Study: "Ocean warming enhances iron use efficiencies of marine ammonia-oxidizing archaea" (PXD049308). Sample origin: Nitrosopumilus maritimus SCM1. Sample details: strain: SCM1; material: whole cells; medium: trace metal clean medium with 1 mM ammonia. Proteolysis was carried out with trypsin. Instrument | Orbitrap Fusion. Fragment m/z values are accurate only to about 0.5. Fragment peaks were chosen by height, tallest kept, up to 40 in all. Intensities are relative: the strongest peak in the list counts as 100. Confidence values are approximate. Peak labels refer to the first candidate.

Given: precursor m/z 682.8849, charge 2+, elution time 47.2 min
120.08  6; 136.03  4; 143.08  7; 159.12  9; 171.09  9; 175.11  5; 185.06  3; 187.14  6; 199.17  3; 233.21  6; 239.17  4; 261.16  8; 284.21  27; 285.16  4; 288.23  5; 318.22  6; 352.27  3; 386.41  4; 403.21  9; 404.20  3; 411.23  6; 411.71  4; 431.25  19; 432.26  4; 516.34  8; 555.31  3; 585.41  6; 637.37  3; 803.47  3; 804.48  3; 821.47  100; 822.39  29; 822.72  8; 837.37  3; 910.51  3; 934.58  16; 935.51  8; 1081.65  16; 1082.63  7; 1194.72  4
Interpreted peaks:
F immonium	120.08
a2	143.08
b2	171.09
y1	175.11
b3	284.21
y3	403.21
y3 iso1	404.20
y7++	411.23
b4	431.25
b4 iso1	432.26
a5	516.34
y5	637.37
y7-H2O	803.47
y7-NH3	804.48
y7	821.47
y7 iso1	822.39
y8	934.58
y8 iso1	935.51
y9	1081.65
y9 iso1	1082.63
y10	1194.72
Best hit: GILFIPSFSVER
Est. probability: 99%
Other contenders: n/a
Mods: none | Chemical formula: C65H101N15O17 | Calculated monoisotopic mass: 1363.7500 Da | Cleavages seen: 7 of 11 | Source protein: Beta-lactamase domain protein (Nmar_1539, A9A4Y1) | Measured neutral mass: 1363.755 Da | Order taken from the database: G1-I2, P6-S7, F8-S9, V10-E11